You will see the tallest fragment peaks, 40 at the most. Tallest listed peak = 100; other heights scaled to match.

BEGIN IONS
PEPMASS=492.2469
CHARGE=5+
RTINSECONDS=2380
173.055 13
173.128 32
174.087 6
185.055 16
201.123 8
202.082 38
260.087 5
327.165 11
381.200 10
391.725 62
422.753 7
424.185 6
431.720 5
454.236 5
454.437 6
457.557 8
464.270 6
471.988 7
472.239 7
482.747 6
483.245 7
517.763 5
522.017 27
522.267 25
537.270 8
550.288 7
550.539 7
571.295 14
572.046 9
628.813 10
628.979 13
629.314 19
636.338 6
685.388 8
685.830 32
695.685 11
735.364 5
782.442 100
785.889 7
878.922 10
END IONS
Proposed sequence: GDSLSLKGETVNDC[+57.0215]HAEIISRR (99%)
Modified residues: carbamidomethylation on C14; Monoisotopic mass: 2456.2078 Da; Error: -3.9 ppm; Matched intensity: 28%; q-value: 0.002; From protein: Double-stranded RNA-specific adenosine deaminase (ADAR, P55265); Position in protein: 896-917; Species: Homo sapiens; Measured neutral mass: 2456.198 Da; Stretches of unproven order: G1-D2, S5-L6, G8-E9, C14-H15, A16-R22
Matched peaks: 685.830 y11^2, 629.314 y16^3 iso1, 571.295 y9^2, 628.979 y16^3, 173.055 b2, 695.685 y18^3, 381.200 y9^3, 878.922 y15^2, 628.813 y10^2, 457.557 y11^3, 785.889 y13^2, 422.753 y7^2, 260.087 b3, 735.364 y12^2

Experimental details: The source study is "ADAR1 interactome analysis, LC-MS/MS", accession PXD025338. The sample was prepared from Homo sapiens. Sample conditions: strain: HEK-293T; material: cells. Protease for the digest: trypsin. Mass spectrometer: Q Exactive. Fragmentation method: HCD.